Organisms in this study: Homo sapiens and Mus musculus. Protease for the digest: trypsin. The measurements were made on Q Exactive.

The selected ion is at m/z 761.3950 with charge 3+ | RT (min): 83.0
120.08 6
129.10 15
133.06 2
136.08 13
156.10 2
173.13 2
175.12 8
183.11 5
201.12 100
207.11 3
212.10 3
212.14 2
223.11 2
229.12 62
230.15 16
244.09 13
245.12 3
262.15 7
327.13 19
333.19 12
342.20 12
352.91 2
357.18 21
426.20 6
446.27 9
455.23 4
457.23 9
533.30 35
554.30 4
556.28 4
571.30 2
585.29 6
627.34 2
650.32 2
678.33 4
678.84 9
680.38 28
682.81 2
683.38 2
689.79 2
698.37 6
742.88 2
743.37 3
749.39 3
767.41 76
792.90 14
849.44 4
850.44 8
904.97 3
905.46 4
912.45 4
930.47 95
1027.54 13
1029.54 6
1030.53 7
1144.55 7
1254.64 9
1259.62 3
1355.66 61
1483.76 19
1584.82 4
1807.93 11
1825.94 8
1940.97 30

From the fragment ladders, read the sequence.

The neutral mass is 2281.163 Da for the 3+ precursor at m/z 761.3950.

The y-ion series, read from the C-terminus, with a start of 19.018 (water plus a proton):
y1 175.12: +156.10 = R
y2 262.15: +87.03 = S
y3 333.19: +71.04 = A
y4 446.27: +113.08 = L/I
y5 533.30: +87.03 = S
y6 680.38: +147.08 = F
y7 767.41: +87.03 = S
y8 930.47: +163.06 = Y
y9 1029.54: +99.07 = V
y10 1144.55: +115.01 = D
y12 1355.66: +211.11 = perhaps N + P (order unknown)
y13 1483.76: +128.10 = K
y14 1584.82: +101.06 = T
Step from the last y ion to MH+: 697.35 = a gap that this step does not resolve

b series | from N-terminus | start H+ (1.007):
b2 229.12: +228.11 = perhaps D + L/I, or E + V, or M + P (order unknown)
b3 342.20: +113.08 = L/I
b4 457.23: +115.03 = tentatively D
b5 585.29: +128.06 = Q
b6 698.37: +113.08 = L/I

Combined: <228.11>L<115.03>QLTK<211.11>DVYSFSLASR. These steps give only the mass of each gap. L = Leu or Ile.

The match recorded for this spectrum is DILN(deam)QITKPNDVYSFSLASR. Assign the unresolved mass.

228.11: DI, 228.111 by calculation
115.03: N(deam), 115.027 by calculation
211.11: PN, 211.096 by calculation
The peptide's calculated mass is 2281.159 Da.

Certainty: very high
Marked peaks: 201.12: a2; 930.47: y8; 767.41: y7; 229.12: b2; 1355.66: y12; 533.30: y5; 1940.97: y17; 680.38: y6; 357.18: int. LN(deam)Q; 1483.76: y13; 327.13: int. PND; 230.15: int. TK; 792.90: y14^2; 136.08: imm Y; 244.09: int. N(deam)Q; 1027.54: y18^2; 333.19: y3; 342.20: b3; 1807.93: y16-H2O; 446.27: y4; 457.23: b4; 1825.94: y16; 175.12: y1; 1144.55: y10; 262.15: y2; 698.37: b6; 1029.54: y9; 120.08: imm F; 426.20: int. PNDV; 585.29: b5; 455.23: int. KPND; 678.33: y12^2; 849.44: y15^2; 912.45: y8-H2O; 1584.82: y14; 245.12: y2-NH3; 212.10: int. PN; 749.39: y7-H2O; 904.97: y16-NH3^2; 212.14: int. TK-H2O